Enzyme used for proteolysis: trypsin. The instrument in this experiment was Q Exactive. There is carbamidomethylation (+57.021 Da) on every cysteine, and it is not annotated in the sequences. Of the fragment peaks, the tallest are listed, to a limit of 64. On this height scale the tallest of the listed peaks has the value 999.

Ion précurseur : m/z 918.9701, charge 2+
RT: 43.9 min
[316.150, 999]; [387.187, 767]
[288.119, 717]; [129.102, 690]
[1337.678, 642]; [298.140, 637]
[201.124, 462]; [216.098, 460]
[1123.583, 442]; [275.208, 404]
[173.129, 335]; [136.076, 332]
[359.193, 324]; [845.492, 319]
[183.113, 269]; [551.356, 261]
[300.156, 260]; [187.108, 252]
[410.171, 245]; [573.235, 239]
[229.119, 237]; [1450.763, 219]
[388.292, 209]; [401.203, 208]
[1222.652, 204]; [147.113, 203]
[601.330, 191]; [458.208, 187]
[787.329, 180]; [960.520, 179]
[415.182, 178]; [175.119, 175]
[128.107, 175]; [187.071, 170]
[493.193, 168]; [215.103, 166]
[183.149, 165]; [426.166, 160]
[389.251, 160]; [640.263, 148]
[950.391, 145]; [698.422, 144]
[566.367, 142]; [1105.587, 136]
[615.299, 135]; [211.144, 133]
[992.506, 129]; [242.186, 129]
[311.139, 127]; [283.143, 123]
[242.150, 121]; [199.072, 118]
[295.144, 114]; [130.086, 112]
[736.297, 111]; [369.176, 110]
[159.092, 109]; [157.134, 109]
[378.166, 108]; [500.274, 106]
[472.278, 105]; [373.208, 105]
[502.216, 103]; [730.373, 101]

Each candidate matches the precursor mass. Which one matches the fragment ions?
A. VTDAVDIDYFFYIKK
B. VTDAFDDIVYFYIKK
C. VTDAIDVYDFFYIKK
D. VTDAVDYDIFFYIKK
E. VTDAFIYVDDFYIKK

C
In terms of matched b and y ions, the counts are 11 for A, 9 for B, 16 for C, 10 for D and 9 for E.

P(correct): 99%
Marked peaks:
mz,ion
129.102,y1-H2O
130.086,y1-NH3
136.076,immonium Y
147.113,y1
173.129,a2
183.113,b2-H2O
187.071,internal-DA
187.108,internal-DV-CO
201.124,b2
215.103,internal-DV
229.119,internal-ID
242.186,internal-IK
275.208,y2
283.143,internal-FY-CO
288.119,internal-TDA
295.144,internal-FF
298.140,b3-H2O
300.156,internal-DAI
311.139,internal-FY
316.150,b3
359.193,a4
369.176,b4-H2O
378.166,internal-DVY
387.187,b4
388.292,y3
401.203,internal-TDAI
410.171,internal-DFF
415.182,internal-DAID
426.166,internal-YDF
458.208,internal-FFY
472.278,a5
493.193,internal-DVYD
500.274,b5
551.356,y4
573.235,internal-YDFF
615.299,b6
698.422,y5
845.492,y6
960.520,y7
1123.583,y8
1222.652,y9
1337.678,y10
1450.763,y11
Probable co-eluting peptide: SQIDVSVIYVEPDTLR (2+), giving y1 175.119, b2 216.098, y3 389.251, y5 601.330, y6 730.373, y8 992.506, y9 1105.587